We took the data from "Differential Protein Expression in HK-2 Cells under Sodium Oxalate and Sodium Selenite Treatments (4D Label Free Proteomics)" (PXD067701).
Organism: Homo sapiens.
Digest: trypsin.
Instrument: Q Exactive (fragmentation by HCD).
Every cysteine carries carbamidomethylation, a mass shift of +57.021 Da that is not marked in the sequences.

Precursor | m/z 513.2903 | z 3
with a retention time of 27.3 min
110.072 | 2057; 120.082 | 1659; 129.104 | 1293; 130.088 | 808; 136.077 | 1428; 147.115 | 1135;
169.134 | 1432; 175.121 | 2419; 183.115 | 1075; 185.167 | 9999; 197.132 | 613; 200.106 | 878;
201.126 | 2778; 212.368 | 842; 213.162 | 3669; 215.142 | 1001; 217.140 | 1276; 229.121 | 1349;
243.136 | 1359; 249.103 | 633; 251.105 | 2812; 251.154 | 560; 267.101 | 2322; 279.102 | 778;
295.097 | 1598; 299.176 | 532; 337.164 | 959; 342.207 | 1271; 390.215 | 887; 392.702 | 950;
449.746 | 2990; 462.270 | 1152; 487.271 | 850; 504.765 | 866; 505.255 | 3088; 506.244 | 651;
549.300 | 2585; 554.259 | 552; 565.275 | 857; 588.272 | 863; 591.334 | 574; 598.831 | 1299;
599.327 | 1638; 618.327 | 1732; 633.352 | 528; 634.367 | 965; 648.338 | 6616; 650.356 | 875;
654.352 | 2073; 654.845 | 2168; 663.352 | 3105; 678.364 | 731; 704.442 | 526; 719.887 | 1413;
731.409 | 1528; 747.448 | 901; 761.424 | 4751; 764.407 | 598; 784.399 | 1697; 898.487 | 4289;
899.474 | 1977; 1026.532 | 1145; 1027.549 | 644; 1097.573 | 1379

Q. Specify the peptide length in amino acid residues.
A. A total of 14 residues.

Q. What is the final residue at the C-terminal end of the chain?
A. That is arginine (R).

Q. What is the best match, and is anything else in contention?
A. VLEVAQHLGESTVR
Confidence in the match: 0.99

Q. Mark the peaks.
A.
- imm. H, 110.072
- y1, 175.121
- TV-H2O internal, 183.115
- a2, 185.167
- AQ internal, 200.106
- TV internal, 201.126
- b2, 213.162
- LE-CO internal, 215.142
- EV internal, 229.121
- LE internal, 243.136
- HL internal, 251.154
- VAQ internal, 299.176
- AQH internal, 337.164
- b3, 342.207
- y8++, 449.746
- y4, 462.270
- y9-H2O++, 504.765
- y10++, 549.300
- y11++, 598.831
- y11++ iso1, 599.327
- y6, 648.338
- y12-H2O++, 654.352
- y12-NH3++, 654.845
- y12++, 663.352
- y13++, 719.887
- y7, 761.424
- y8, 898.487
- y9, 1026.532
- y10, 1097.573

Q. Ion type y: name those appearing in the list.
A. y1, y4, y6, y7, y8, y9, y10, y11, y12 and y13.

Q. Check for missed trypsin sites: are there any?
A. Zero missed sites.

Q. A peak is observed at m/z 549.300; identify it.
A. m/z: 549.300 | Ion: y10++ | Description: the last 10 residues (AQHLGESTVR), charge 2+

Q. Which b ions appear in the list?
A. b2 and b3.